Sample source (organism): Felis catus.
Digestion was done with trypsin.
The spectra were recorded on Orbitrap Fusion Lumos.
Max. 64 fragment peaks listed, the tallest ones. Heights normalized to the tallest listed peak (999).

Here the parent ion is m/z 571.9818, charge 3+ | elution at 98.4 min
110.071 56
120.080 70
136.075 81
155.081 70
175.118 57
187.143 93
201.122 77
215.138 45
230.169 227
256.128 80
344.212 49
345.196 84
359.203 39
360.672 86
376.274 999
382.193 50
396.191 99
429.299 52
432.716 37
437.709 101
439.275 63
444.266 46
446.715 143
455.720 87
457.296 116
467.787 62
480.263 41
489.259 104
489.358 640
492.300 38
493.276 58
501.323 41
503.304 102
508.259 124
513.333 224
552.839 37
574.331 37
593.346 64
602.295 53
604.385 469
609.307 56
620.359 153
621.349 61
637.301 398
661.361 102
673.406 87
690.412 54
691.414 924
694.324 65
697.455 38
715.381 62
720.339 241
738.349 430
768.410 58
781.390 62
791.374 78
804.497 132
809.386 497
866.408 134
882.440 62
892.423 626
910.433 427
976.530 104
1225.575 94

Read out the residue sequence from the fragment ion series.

Neutral precursor mass: 1712.924 Da, from m/z 571.9818 at charge 3+.

Series: y; read from: C-terminus; start: water plus a proton (19.018):
y1 376.274: +357.256 = K(+229.16)
y2 489.358: +113.084 = L/I
y3 604.385: +115.027 = D
y4 691.414: +87.029 = S
y5 804.497: +113.083 = L/I
Remaining mass between the last y ion and MH+: 909.43 = unidentified residues

b ladder as read from the N-terminus, with a proton (1.007) as the base:
b1 345.196: +344.189 = D with the terminal +229.16
b2 508.259: +163.063 = Y
b3 637.301: +129.042 = E
b4 738.349: +101.048 = T
b5 809.386: +71.037 = A
b6 910.433: +101.047 = T
b 1225.575: +315.142 = unidentified residues
From the end of the b ladder to the whole peptide (MH+, less water): 470.35 = a gap that could be K(+229.16) + L/I

Result: [+229.1629]-DYETATLSDIK[+229.1629], 1712.924 Da (calculated). The masses do not tell L from I, so that choice is not read from the ladders.

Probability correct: 99%
Peak assignments: imm(Y) 136.075 | internal TL-28 187.143 | internal LS 201.122 | internal TL 215.138 | cleaved tag 230.169 | b1 345.196 | y1 376.274 | a2 480.263 | y2 489.358 | b2 508.259 | y3 604.385 | a3 609.307 | b3 637.301 | y4-18 673.406 | y4 691.414 | b4-18 720.339 | b4 738.349 | a5 781.390 | b5-18 791.374 | y5 804.497 | b5 809.386 | a6 882.440 | b6-18 892.423 | b6 910.433 | b9 1225.575